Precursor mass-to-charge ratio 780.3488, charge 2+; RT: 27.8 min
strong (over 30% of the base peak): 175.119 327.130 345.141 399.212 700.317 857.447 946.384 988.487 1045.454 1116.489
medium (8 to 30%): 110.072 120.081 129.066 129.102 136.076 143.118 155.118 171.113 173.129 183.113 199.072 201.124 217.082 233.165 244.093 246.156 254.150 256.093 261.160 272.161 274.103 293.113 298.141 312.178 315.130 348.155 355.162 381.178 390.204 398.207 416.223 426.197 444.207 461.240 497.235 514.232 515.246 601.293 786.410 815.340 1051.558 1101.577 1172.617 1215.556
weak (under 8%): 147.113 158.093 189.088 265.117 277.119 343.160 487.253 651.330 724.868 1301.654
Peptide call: AGDTVAVMDWDSHR, secure
Mods: none; Elemental formula: C65H98N20O23S; Calculated mass: 1558.6834 Da; Precursor error: -0.3 ppm; Bond coverage: 12 of 13
Explained peaks: 1116.489 y9, 946.384 y7, 700.317 y5, 1045.454 y8, 399.212 y3, 327.130 b4-18, 345.141 b4, 175.119 y1, 815.340 y6, 244.093 b3, 426.197 b5-18, 515.246 b6, 444.207 b5, 1215.556 y10, 183.113 internal-TV-18, 274.103 internal-GDT, 201.124 internal-TV, 256.093 internal-GDT-18, 497.235 b6-18, 217.082 internal-DT, 173.129 internal-TV-28, 171.113 internal-VA, 254.150 internal-TVA-18, 514.232 y4, 110.072 imm H, 129.066 b2, 272.161 internal-TVA, 143.118 internal-VA-28, 312.178 y2, 199.072 internal-DT-18, 189.088 internal-DT-28, 487.253 a6, 158.093 y1-17

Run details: Digestion of the proteins employed trypsin. Mass spectrometer: Q Exactive.